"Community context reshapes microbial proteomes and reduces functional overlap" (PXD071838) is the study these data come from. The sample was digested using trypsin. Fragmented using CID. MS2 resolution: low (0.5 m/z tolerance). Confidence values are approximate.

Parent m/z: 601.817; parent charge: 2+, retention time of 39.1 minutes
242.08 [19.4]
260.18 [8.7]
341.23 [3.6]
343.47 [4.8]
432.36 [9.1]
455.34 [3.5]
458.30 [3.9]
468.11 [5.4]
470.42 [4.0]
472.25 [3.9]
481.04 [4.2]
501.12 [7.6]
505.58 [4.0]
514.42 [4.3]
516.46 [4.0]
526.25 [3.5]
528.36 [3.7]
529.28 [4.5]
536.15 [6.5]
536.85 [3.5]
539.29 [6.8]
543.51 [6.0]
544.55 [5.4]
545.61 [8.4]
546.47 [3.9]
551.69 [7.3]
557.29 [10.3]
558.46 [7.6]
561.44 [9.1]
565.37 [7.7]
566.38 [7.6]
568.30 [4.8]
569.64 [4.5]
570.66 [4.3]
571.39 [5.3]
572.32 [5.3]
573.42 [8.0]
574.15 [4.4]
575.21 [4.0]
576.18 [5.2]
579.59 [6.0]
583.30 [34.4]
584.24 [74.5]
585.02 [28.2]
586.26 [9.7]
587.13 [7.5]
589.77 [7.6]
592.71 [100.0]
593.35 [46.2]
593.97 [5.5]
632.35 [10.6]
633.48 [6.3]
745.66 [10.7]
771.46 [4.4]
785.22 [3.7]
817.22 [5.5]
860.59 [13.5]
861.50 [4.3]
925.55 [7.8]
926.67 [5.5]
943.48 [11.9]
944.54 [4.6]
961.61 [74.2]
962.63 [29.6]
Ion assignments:
mz,ion
260.18,y2 +IK
432.36,y4 +GD
561.44,y5 +E
632.35,y6 +A
745.66,y7 +L
860.59,y8 +D
961.61,y9 +T
545.61,y10++ +Q
242.08,b2 +LQ
343.47,b3 +T
458.30,b4 +D
571.39,b5 +L
771.46,b7 +AE
943.48,b9 +GD
925.55,b9-H2O
592.71,parent-H2O++
861.50,y8 isotope
926.67,b9-H2O isotope
962.63,y9 isotope
Putative peptide: LQTDLAEGDIK
Confidence: confident
Mods: none; Monoisotopic mass: 1201.6190 Da; Matched intensity: 45%; Cleavages seen: 8 of 10; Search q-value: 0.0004; Source protein: ATP-dependent zinc metalloprotease FtsH (ftsH, A0A1M5ZZW6); Location: 45-55; Residues whose order the peaks leave open: G8-D9, I10-K11